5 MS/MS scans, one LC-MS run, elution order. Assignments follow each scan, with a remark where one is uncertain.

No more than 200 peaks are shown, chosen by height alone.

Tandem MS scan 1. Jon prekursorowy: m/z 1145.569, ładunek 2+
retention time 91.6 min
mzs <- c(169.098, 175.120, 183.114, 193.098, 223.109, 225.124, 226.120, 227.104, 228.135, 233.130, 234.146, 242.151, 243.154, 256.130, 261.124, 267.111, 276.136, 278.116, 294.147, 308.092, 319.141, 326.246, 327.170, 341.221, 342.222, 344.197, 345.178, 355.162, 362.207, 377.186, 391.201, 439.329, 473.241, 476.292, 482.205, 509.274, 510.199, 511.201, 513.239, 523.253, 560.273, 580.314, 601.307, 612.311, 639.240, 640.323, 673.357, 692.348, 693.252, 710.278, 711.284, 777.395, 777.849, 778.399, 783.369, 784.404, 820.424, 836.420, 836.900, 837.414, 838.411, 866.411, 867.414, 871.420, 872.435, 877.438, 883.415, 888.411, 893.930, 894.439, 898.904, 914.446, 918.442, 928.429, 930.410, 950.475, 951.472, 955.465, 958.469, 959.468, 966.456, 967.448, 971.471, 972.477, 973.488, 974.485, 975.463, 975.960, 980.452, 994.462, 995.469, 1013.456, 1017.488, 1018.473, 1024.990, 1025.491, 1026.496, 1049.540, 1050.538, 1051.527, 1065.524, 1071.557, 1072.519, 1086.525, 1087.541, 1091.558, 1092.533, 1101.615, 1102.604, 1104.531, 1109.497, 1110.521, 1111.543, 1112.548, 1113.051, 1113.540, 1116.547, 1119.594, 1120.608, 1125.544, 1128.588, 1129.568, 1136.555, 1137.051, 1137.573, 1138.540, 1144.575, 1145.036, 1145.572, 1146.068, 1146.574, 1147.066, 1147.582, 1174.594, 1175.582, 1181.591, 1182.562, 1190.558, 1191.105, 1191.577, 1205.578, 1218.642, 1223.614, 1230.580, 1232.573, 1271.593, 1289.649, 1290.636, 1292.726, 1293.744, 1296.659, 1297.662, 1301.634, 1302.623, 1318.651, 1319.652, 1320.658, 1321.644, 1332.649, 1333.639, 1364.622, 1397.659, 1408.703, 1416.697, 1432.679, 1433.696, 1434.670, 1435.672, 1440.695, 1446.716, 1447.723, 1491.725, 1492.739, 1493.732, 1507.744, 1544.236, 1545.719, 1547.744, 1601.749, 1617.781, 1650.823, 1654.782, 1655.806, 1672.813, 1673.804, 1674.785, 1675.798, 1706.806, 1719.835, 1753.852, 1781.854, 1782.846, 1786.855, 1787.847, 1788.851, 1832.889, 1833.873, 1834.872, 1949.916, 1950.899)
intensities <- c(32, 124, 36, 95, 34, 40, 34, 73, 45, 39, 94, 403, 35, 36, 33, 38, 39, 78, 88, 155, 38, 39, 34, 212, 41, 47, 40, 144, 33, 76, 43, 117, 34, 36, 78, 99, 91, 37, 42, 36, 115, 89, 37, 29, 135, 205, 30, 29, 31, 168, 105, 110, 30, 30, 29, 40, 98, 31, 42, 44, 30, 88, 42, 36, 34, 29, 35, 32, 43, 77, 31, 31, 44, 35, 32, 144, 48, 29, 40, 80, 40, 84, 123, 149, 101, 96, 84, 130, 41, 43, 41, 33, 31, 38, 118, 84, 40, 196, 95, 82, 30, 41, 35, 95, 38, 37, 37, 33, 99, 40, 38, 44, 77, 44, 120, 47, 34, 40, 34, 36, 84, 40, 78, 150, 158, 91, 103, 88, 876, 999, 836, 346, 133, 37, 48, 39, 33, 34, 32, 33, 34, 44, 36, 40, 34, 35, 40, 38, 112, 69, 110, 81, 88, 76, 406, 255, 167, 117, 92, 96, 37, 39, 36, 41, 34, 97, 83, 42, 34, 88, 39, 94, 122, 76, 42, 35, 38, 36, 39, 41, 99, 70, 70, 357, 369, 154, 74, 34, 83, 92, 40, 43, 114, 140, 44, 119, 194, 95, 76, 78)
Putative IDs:
1. LQVYNPEQPLQSSGFAFQSK with a sodium ion in place of a proton (+21.982 Da); the site is not settled | good
Protein match: Hemelipoglycoprotein, putative (IscW_ISCW021709, B7Q406)
Explained peaks:
* 225.12 = b2-NH3
* 234.15 = y2
* 242.15 = b2
* 243.15 = b2 iso1
* 276.14 = int. GFA
* 341.22 = b3
* 342.22 = b3 iso1
* 344.20 = y3-H2O
* 345.18 = y3-NH3
* 362.21 = y3
* 377.19 = int. VYN
* 391.20 = int. QVY
* 509.27 = y4
* 580.31 = y5
* 601.31 = b5-NH3
* 640.32 = y12-NH3^2
* 784.40 = y7
* 836.90 = y15^2
* 838.41 = a7
* 866.41 = b7
* 867.41 = b7 iso1
* 893.93 = y16^2
* 894.44 = y16^2 iso1
* 958.47 = y9
* 966.46 = y17-H2O^2
* 975.46 = y17^2
* 975.96 = y17^2 iso1
* 994.46 = b8
* 995.47 = b8 iso1
* 1024.99 = y18^2
* 1025.49 = y18^2 iso1
* 1086.53 = y10
* 1136.56 = p-H2O^2
* 1137.05 = p-NH3^2
* 1145.57 = p^2
* 1146.07 = p^2 iso1
* 1146.57 = p^2 iso2
* 1147.07 = p^2 iso3
* 1181.59 = y11-H2O
* 1296.66 = y12
* 1297.66 = y12 iso1
* 1332.65 = b11
* 1545.72 = b14-H2O
* 1654.78 = y15-H2O
* 1655.81 = y15-NH3
* 1672.81 = y15
* 1673.80 = y15 iso1
* 1753.85 = a16
* 1781.85 = b16
* 1782.85 = b16 iso1
* 1786.86 = y16
* 1787.85 = y16 iso1
* 1788.85 = y16 iso2
* 1949.92 = y17

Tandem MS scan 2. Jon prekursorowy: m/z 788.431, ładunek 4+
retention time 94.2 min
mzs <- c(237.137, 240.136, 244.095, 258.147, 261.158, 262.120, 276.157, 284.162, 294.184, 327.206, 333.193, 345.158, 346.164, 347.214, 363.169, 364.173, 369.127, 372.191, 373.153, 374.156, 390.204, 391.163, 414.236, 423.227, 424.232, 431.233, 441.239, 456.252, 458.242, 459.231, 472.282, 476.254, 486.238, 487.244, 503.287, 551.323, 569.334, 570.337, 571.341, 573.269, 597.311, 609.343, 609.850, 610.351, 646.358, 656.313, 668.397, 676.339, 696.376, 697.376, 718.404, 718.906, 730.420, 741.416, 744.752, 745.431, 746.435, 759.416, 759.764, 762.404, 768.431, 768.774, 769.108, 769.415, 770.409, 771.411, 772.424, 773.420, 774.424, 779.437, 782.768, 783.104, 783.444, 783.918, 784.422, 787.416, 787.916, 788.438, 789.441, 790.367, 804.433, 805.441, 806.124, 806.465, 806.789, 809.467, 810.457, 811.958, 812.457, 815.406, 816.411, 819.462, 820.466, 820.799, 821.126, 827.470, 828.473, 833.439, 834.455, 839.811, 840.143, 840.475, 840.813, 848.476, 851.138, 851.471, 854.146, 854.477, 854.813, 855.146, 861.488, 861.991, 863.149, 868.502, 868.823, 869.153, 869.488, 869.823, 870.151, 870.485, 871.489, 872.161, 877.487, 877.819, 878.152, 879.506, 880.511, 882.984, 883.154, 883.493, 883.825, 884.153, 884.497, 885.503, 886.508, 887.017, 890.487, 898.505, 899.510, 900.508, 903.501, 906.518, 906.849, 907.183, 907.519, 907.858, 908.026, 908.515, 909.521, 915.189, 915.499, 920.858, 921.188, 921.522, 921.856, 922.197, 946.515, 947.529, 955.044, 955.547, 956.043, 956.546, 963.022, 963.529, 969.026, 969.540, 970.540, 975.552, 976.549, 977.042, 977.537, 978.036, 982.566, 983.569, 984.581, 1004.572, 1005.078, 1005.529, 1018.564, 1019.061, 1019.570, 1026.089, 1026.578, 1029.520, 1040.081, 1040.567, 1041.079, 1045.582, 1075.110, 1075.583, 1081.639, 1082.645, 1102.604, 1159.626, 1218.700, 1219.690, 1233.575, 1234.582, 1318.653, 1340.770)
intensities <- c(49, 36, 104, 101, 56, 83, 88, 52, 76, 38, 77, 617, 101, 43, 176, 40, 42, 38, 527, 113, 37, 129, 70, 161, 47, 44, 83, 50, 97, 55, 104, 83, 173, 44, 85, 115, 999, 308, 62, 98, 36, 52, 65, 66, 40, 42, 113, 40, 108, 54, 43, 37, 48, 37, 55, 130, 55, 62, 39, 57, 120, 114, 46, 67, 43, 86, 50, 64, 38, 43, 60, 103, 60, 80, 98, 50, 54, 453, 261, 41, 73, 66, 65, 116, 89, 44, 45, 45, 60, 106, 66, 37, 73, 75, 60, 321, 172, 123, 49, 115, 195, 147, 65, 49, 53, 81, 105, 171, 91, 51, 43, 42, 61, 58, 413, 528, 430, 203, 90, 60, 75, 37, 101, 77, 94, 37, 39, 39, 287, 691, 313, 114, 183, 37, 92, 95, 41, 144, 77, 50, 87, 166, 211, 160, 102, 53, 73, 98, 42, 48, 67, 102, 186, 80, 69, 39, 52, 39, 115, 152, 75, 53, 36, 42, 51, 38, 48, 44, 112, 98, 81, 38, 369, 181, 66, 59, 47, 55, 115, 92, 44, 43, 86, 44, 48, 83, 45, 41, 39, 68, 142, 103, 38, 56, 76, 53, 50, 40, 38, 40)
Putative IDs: unassigned

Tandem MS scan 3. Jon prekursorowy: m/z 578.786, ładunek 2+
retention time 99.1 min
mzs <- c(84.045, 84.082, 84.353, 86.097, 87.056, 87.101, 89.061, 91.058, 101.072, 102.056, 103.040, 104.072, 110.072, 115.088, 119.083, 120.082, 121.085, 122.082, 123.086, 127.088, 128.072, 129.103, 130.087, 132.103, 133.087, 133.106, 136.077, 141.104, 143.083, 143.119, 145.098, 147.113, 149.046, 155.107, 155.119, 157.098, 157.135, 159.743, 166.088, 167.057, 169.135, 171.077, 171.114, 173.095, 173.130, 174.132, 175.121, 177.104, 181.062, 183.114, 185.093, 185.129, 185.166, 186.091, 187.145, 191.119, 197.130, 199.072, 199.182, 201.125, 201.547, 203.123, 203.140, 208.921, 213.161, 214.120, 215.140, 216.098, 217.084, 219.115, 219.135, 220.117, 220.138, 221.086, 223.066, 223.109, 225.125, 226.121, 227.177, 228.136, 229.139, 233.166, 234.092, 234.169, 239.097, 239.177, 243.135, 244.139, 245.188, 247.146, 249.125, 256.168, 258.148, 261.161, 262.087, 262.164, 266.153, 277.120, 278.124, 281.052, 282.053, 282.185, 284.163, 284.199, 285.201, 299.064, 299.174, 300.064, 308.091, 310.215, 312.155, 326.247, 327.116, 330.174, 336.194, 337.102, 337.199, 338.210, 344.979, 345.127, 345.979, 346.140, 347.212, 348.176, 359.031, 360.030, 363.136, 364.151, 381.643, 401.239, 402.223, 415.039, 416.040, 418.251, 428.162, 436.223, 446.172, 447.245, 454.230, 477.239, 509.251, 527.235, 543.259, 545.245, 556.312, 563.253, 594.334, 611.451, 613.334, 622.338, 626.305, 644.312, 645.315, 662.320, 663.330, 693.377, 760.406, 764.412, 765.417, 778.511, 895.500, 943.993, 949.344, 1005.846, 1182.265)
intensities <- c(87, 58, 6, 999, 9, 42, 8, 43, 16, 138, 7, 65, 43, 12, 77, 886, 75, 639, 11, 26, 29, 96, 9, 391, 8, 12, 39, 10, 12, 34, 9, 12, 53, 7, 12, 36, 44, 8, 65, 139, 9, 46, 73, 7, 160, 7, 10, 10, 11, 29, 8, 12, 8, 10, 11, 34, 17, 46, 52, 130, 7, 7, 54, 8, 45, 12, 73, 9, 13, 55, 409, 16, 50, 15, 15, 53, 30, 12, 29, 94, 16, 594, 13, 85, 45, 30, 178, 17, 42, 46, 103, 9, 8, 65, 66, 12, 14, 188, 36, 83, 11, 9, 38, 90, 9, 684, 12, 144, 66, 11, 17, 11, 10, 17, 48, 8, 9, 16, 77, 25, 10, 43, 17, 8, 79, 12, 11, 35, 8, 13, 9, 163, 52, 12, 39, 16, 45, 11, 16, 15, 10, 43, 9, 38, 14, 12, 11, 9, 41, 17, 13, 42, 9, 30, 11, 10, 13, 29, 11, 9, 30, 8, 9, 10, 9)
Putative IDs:
1. TC[Carbamidomethyl]TTVVFESL | firm
Explained intensity: 36% | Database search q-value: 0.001 | Protein match: Salivary cystatin-L (IscW_ISCW018603, B7PKZ2) | Cleavage: one end was not made by the enzyme | Order not shown by the fragments: T1-C2
Explained peaks:
* 84.05 = E-H2O immonium
* 86.10 = L/I immonium
* 87.10 = L/I immonium iso1
* 102.06 = E immonium
* 120.08 = F immonium
* 121.09 = F immonium iso1
* 132.10 = y1
* 133.11 = y1 iso1
* 201.13 = y2-H2O
* 219.14 = y2
* 220.14 = y2 iso1
* 234.09 = a2
* 262.09 = b2
* 345.13 = b3-H2O
* 346.14 = int. FES-H2O
* 348.18 = y3
* 363.14 = b3
* 364.15 = int. FES
* 401.24 = int. TTVV
* 446.17 = b4-H2O
* 477.24 = y4-H2O
* 545.25 = b5-H2O
* 563.25 = b5
* 644.31 = b6-H2O
* 645.32 = b6-H2O iso1
* 662.32 = b6
* 693.38 = y6

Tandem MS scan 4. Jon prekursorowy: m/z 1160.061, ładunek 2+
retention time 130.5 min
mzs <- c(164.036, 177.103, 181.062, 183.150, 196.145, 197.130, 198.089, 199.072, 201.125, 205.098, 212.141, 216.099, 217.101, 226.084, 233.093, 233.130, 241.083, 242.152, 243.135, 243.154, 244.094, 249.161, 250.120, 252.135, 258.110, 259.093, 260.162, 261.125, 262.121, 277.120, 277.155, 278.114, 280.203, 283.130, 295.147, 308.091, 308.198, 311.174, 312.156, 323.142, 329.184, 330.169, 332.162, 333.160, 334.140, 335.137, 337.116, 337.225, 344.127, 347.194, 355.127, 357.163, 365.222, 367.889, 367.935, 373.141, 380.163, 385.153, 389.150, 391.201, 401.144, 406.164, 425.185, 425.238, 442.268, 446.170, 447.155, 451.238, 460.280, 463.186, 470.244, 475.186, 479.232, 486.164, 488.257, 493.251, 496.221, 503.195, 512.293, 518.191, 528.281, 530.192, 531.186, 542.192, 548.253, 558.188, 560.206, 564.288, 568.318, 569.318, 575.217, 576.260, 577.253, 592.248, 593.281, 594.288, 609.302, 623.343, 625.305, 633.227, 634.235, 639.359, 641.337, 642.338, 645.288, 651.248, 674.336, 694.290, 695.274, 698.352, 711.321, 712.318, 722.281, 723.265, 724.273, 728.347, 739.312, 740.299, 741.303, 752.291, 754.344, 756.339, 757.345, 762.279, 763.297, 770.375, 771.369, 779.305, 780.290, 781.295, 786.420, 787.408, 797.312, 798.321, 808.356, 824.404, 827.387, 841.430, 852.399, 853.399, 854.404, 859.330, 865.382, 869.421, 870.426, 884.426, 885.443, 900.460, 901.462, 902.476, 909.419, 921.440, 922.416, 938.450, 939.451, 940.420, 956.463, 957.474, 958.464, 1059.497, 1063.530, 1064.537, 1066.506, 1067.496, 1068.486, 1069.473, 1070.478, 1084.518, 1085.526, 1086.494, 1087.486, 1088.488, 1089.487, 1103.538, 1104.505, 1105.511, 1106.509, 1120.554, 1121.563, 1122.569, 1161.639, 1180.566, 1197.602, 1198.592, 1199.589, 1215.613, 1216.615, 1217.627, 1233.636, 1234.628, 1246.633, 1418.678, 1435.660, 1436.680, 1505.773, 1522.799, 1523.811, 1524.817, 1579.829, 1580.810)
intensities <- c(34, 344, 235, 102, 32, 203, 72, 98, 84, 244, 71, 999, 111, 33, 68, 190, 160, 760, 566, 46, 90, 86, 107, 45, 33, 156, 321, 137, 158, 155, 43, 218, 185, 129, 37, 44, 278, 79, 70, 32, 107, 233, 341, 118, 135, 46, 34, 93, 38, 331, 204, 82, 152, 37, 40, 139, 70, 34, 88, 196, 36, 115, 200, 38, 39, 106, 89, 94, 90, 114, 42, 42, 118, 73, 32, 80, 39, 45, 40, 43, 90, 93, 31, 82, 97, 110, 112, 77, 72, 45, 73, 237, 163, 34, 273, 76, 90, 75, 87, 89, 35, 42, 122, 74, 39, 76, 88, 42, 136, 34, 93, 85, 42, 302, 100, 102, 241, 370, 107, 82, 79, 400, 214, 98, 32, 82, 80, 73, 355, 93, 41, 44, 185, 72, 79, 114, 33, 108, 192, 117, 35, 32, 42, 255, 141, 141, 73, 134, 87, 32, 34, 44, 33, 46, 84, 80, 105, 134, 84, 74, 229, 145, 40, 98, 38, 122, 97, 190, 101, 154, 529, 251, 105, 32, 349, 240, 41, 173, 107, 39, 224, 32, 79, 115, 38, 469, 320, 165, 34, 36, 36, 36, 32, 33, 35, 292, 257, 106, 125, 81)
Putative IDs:
1. GFEENYGPPIPYAFNYLSQL | good
Explained intensity: 45% | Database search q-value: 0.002 | Cleavage: one end was not made by the enzyme | Order not shown by the fragments: G1-F2, N5-Y6, P8-I10, P11-A13, F14-N15, Q19-L20
Explained peaks:
* 177.10 = a2
* 205.10 = b2
* 242.15 = y2-H2O
* 243.14 = y2-NH3
* 243.15 = y2-H2O iso1
* 252.14 = int. GPP
* 260.16 = y2
* 308.20 = int. PPI
* 329.18 = y3-H2O
* 330.17 = y3-NH3
* 332.16 = int. PYA
* 333.16 = int. AFN
* 334.14 = b3
* 335.14 = int. NYG
* 347.19 = y3
* 365.22 = int. GPPI
* 391.20 = int. NYL
* 406.16 = int. FEE
* 425.19 = int. FNY
* 442.27 = y4-H2O
* 460.28 = y4
* 463.19 = b4
* 479.23 = int. PYAF
* 496.22 = int. YAFN
* 560.21 = b5-NH3
* 568.32 = int. PPIPY
* 569.32 = int. PPIPY iso1
* 623.34 = y5
* 722.28 = b6-H2O
* 723.27 = b6-NH3
* 724.27 = b6-NH3 iso1
* 740.30 = b6
* 741.30 = b6 iso1
* 756.34 = int. PYAFNY
* 757.35 = int. PYAFNY iso1
* 779.31 = b7-H2O
* 780.29 = b7-NH3
* 781.30 = b7-NH3 iso1
* 797.31 = b7
* 798.32 = b7 iso1
* 1086.49 = b10-H2O
* 1087.49 = b10-NH3
* 1088.49 = b10-NH3 iso1
* 1089.49 = b10-NH3 iso2
* 1104.51 = b10
* 1105.51 = b10 iso1
* 1106.51 = b10 iso2
* 1197.60 = y10-H2O
* 1198.59 = y10-NH3
* 1199.59 = y10-NH3 iso1
* 1215.61 = y10
* 1216.62 = y10 iso1
* 1217.63 = y10 iso2
* 1435.66 = b13
* 1505.77 = y13-NH3
* 1522.80 = y13
* 1523.81 = y13 iso1
* 1524.82 = y13 iso2
* 1579.83 = y14

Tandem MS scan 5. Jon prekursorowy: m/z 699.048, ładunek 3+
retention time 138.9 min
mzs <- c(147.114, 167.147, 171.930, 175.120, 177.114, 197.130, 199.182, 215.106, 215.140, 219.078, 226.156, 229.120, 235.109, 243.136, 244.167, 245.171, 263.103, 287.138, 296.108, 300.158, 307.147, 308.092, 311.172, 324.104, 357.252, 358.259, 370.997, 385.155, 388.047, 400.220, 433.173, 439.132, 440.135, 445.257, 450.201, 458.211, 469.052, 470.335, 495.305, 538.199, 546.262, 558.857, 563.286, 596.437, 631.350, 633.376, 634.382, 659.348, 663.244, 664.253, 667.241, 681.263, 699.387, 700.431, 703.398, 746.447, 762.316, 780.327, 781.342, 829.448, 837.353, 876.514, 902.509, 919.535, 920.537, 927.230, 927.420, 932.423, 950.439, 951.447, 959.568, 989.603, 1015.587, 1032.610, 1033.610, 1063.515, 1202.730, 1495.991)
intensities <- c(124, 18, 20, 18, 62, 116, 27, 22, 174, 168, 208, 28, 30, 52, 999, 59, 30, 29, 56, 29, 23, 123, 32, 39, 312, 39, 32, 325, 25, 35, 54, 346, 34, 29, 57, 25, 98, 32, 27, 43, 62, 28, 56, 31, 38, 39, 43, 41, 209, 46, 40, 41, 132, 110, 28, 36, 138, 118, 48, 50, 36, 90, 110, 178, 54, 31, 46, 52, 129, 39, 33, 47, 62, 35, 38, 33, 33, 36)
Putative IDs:
1. EIC[Carbamidomethyl]YDVLGLLDK[Carbamyl]YLIPK | good
Explained intensity: 68% | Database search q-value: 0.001 | Order not shown by the fragments: E1-I2, C3-D5, D11-Y13
Explained peaks:
* 147.11 = y1
* 215.11 = int. DV
* 215.14 = a2
* 226.16 = y2-H2O
* 229.12 = int. LD
* 243.14 = b2
* 244.17 = y2
* 245.17 = y2 iso1
* 287.14 = int. DK[Carbamyl]
* 296.11 = int. C[Carbamidomethyl]Y-CO
* 324.10 = int. C[Carbamidomethyl]Y
* 357.25 = y3
* 358.26 = y3 iso1
* 385.16 = b3-H2O
* 400.22 = int. LDK[Carbamyl]
* 439.13 = int. C[Carbamidomethyl]YD
* 440.14 = int. C[Carbamidomethyl]YD iso1
* 450.20 = int. DK[Carbamyl]Y
* 470.34 = y4
* 538.20 = int. C[Carbamidomethyl]YDV
* 563.29 = int. LDK[Carbamyl]Y
* 663.24 = b5-H2O
* 681.26 = b5
* 762.32 = b6-H2O
* 780.33 = b6
* 902.51 = y7-NH3
* 919.54 = y7
* 920.54 = y7 iso1
* 932.42 = b8-H2O
* 950.44 = b8
* 951.45 = b8 iso1
* 1015.59 = y8-NH3
* 1032.61 = y8
* 1033.61 = y8 iso1
* 1063.52 = b9
* 1202.73 = y10

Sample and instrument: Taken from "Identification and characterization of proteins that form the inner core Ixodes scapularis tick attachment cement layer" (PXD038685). Organisms in this study: Ixodes scapularis and Oryctolagus cuniculus. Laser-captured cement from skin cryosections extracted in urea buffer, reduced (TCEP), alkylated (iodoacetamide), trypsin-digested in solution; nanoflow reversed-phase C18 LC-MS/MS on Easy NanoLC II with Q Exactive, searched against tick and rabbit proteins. Experimental condition: extract: urea protein extract, trypsin digest. The protein sample was treated with trypsin for digestion. Spectra from Q Exactive HF.